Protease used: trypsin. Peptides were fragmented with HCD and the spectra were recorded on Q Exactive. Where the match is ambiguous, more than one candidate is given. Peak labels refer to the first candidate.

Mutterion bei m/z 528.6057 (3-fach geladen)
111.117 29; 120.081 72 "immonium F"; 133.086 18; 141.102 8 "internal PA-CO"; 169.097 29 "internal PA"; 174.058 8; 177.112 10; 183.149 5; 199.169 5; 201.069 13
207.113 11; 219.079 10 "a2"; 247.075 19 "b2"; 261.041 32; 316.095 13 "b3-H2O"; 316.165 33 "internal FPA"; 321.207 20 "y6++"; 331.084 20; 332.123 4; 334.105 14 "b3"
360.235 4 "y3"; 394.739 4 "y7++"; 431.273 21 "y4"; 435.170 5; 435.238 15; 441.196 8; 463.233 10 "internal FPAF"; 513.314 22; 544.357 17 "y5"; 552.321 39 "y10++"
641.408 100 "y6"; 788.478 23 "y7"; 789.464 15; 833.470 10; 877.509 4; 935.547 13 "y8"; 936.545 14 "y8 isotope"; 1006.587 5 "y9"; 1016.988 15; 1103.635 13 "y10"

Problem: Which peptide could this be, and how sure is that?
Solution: MDSFPAFFPLAGRK [0.99]

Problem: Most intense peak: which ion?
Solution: The ion y6 accounts for m/z 641.408: the last 6 residues (PLAGRK), charge 1+.

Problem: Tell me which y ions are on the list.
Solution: y3, y4, y5, y6, y7, y8, y9 and y10.